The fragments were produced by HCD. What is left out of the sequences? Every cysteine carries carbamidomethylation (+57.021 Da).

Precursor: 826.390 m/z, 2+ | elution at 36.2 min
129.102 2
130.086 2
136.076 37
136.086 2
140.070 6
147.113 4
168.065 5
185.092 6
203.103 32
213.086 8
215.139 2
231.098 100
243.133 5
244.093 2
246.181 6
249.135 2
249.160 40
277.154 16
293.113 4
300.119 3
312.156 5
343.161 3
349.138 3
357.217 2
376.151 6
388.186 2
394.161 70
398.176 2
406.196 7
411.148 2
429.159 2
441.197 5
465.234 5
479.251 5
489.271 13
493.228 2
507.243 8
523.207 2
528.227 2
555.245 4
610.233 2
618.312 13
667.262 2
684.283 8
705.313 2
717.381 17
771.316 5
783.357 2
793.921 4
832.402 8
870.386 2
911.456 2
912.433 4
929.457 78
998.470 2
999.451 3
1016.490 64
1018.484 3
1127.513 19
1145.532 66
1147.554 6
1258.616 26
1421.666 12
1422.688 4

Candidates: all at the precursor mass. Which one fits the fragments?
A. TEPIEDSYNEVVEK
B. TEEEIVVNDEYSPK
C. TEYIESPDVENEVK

Final answer: C, TEYIESPDVENEVK.

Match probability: 99%
Fragment ions: 231.098 is b2, 929.457 is y8, 394.161 is b3, 1145.532 is y10, 1016.490 is y9, 249.160 is int. YI-CO, 136.076 is Y immonium, 203.103 is a2, 1258.616 is y11, 1127.513 is y10-H2O, 717.381 is y6, 277.154 is int. YI, 618.312 is y5, 489.271 is y4, 684.283 is int. PDVENE, 213.086 is b2-H2O, 507.243 is b4, 832.402 is y7, 406.196 is int. EYI, 185.092 is int. SP, 246.181 is y2, 376.151 is b3-H2O, 243.133 is int. IE, 479.251 is a4, 441.197 is int. PDVE, 465.234 is y8++, 312.156 is int. PDV, 555.245 is int. PDVEN, 912.433 is y8-NH3, 293.113 is int. EY, 147.113 is y1, 300.119 is int. SPD, 343.161 is int. VEN, 705.313 is b6-H2O, 998.470 is y9-H2O, 388.186 is int. EYI-H2O, 493.228 is int. YIES, 244.093 is int. EN, 129.102 is y1-H2O, 429.159 is int. ESPD, 357.217 is y3-H2O, 130.086 is y1-NH3, 215.139 is int. IE-CO